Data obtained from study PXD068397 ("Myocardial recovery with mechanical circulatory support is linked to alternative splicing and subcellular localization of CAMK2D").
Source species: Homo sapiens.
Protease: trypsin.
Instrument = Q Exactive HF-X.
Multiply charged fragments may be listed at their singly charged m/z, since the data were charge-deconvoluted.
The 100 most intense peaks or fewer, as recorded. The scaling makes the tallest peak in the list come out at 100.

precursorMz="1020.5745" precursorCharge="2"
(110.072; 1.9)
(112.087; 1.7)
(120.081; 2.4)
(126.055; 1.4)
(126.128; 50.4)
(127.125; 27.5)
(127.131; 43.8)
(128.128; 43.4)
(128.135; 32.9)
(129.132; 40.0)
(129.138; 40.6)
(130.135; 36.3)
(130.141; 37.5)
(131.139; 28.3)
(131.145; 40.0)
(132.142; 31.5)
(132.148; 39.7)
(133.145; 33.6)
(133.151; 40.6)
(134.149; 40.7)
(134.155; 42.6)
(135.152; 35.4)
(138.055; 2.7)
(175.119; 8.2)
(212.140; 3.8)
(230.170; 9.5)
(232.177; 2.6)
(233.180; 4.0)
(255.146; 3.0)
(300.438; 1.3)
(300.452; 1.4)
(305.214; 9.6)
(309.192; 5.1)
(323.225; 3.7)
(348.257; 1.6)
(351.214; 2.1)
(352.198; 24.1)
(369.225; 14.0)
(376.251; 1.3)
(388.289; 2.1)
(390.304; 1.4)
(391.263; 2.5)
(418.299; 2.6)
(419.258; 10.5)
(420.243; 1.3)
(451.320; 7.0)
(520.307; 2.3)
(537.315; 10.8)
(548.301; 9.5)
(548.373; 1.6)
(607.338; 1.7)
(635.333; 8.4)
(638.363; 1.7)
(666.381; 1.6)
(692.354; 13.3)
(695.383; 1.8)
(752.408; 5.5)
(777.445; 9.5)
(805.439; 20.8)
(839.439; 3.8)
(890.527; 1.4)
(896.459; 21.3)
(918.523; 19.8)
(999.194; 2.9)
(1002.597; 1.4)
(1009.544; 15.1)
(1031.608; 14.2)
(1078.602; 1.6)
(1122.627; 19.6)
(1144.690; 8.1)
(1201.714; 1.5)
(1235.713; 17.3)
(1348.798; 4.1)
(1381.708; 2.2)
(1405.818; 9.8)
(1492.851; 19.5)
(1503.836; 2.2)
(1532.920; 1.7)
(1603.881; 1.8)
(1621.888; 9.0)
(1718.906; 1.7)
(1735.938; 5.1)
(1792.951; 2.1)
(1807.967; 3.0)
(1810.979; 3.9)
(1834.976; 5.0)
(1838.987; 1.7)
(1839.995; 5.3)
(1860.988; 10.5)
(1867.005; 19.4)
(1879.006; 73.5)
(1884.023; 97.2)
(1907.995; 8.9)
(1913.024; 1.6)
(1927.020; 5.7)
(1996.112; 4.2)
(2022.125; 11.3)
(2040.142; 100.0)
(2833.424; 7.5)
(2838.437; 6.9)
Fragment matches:
ion	m/z
y1 +R	175.119
y3 +PP	369.225
y5 +PA	537.315
y6 +T	638.363
y7 +G	695.383
y8 +G	752.408
y9 +S	839.439
y10 +G	896.459
y11 +L	1009.544
y12 +L	1122.627
y13 +I	1235.713
y14 +I	1348.798
y15 +G	1405.818
y16 +S	1492.851
y17 +E	1621.888
b1 +(+304.21)-N	419.258
b2 +E	548.301
b3 +S	635.333
b4 +G	692.354
b5 +I	805.439
b6 +I	918.523
b7 +L	1031.608
b8 +L	1144.690
b9 +G	1201.714
b13	1503.836
y2-NH3	255.146
y3-H2O	351.214
y3-NH3	352.198
y17-H2O	1603.881
a1	391.263
a2	520.307
a3	607.338
a5	777.445
a6	890.527
parent	2040.142
imm(R-NH3)	112.087
whole tag	305.214
reporter ion	126.128
reporter ion	127.125
reporter ion	127.131
reporter ion	128.128
reporter ion	128.135
reporter ion	129.132
reporter ion	129.138
reporter ion	130.135
reporter ion	130.141
reporter ion	131.139
reporter ion	131.145
reporter ion	132.142
reporter ion	132.148
reporter ion	133.145
reporter ion	133.151
reporter ion	134.149
reporter ion	134.155
reporter ion	135.152
Best candidate: (+304.21)-NESGIILLGSGGTPAPPR, probability 99%
Modifications: a TMTpro tag on the N-terminus
Calculated mass: 2039.1336 Da
Matched intensity: 76%
Cleavages seen: 15 of 17
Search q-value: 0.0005
Source protein: Laminin subunit alpha-2 (LAMA2, P24043)
Residues: 2558-2575
Observed mass: 2039.134 Da
Residues the ladder does not order: P14-A15